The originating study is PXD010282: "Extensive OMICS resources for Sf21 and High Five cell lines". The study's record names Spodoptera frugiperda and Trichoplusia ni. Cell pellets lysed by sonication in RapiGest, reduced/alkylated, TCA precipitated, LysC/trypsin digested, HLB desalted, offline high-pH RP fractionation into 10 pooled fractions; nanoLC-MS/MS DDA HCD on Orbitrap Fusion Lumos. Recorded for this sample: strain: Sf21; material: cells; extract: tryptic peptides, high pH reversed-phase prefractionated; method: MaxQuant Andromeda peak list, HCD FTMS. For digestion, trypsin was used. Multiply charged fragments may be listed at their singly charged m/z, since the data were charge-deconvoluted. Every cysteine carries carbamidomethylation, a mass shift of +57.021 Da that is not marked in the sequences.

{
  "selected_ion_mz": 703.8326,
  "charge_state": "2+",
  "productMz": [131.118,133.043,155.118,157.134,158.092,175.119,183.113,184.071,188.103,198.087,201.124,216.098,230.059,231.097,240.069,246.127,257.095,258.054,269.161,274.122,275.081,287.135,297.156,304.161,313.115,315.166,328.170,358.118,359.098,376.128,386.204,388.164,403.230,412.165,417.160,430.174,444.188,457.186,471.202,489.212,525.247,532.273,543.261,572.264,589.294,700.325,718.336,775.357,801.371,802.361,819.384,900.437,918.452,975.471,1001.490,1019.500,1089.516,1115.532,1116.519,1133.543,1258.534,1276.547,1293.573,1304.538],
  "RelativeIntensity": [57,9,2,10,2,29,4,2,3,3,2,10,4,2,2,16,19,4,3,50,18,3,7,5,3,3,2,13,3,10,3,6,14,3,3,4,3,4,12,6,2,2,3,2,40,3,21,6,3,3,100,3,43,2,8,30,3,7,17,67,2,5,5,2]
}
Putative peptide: LCNTVTEGEVER
ID confidence: confident, 99%
Mass error: -0.1 ppm | Cleavages seen: 11 of 11 | Organism: Spodoptera frugiperda | Observed mass: 1405.651 Da
Marked peaks:
* 819.384 = y7
* 1133.543 = y10
* 274.122 = b2
* 918.452 = y8
* 589.294 = y5
* 1019.500 = y9
* 175.119 = y1
* 718.336 = y6
* 275.081 = CN internal
* 1116.519 = y10-NH3
* 246.127 = a2
* 403.230 = y3
* 358.118 = CNT-H2O internal
* 471.202 = b4-H2O
* 216.098 = NT internal
* 376.128 = CNT internal
* 133.043 = imm. C(cam)
* 1001.490 = y9-H2O
* 297.156 = NTV-H2O internal
* 1115.532 = y10-H2O
* 388.164 = b3
* 489.212 = b4
* 304.161 = y2
* 1293.573 = y11
* 1276.547 = y11-NH3
* 183.113 = TV-H2O internal
* 802.361 = y7-NH3
* 287.135 = y2-NH3
* 198.087 = NT-H2O internal
* 700.325 = y6-H2O
* 801.371 = y7-H2O
* 900.437 = y8-H2O
* 386.204 = y3-NH3
* 417.160 = TEGE internal
* 315.166 = NTV internal
* 188.103 = NT-CO internal
* 532.273 = y4
* 572.264 = y5-NH3
* 201.124 = TV internal
* 158.092 = y1-NH3
* 231.097 = TE internal